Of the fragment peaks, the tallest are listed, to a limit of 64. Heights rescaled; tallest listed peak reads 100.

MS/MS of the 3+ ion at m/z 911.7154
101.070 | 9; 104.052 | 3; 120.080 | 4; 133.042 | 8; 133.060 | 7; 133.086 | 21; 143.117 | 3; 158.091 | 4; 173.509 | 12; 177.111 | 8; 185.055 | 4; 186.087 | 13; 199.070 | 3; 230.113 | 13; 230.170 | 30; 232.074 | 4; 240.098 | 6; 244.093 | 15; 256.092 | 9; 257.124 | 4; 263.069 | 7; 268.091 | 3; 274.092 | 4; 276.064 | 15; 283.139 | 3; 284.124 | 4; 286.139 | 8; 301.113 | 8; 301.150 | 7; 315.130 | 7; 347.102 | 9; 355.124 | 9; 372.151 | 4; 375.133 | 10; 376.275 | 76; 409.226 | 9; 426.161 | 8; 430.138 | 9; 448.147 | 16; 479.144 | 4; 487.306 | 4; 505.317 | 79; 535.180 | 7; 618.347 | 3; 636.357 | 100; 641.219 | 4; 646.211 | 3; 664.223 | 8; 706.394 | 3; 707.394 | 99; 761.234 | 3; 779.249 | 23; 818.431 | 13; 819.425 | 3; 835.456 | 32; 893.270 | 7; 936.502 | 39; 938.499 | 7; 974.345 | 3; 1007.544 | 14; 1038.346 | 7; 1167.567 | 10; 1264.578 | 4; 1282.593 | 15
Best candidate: NADM(ox)SEDMQQDAVDC(cam)ATQAMEK(tmt)
Est. probability: 0.99
Modifications: oxidation on M4, carbamidomethylation on C15 and a TMT 6/10/11-plex tag on K22; Bonds covered: 16 of 21; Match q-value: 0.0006; From protein: Dynein light chain 2, cytoplasmic (DYNLL2, Q96FJ2); Species: Homo sapiens; Stretches of unproven order: N1-A2, M8-Q9, Q10-V13
Peak assignments: 101.070 (immonium Q), 104.052 (immonium M), 133.042 (immonium C(cam)), 158.091 (a(2)), 186.087 (b(2)), 230.113 (int. TQ), 230.170 (intact tag), 232.074 (int. C(cam)A), 244.093 (int. QD), 257.124 (int. QQ), 263.069 (int. DM(ox)), 276.064 (int. DC(cam)), 283.139 (int. ATQ-H2O), 286.139 (int. DAV), 301.113 (b(3)), 301.150 (int. ATQ), 315.130 (int. QDA), 347.102 (int. DC(cam)A), 372.151 (int. QQD), 375.133 (int. DMQ), 376.275 (y(1)), 409.226 (y(5)-H2O²⁺), 430.138 (b(4)-H2O), 448.147 (b(4)), 479.144 (int. DM(ox)SE), 487.306 (y(2)-H2O), 505.317 (y(2)), 535.180 (b(5)), 618.347 (y(3)-H2O), 636.357 (y(3)), 646.211 (b(6)-H2O), 664.223 (b(6)), 707.394 (y(4)), 761.234 (b(7)-H2O), 779.249 (b(7)), 818.431 (y(5)-NH3), 835.456 (y(5)), 893.270 (b(8)-NH3), 936.502 (y(6)), 974.345 (b(9)-CH4SO), 1007.544 (y(7)), 1038.346 (b(9)), 1167.567 (y(8)), 1264.578 (y(9)-H2O), 1282.593 (y(9))

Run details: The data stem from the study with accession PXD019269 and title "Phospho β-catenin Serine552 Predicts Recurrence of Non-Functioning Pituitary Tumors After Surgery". The sample originates from Homo sapiens. Protein cleavage by trypsin. Mass spectrometer LTQ Orbitrap, fragmentation HCD.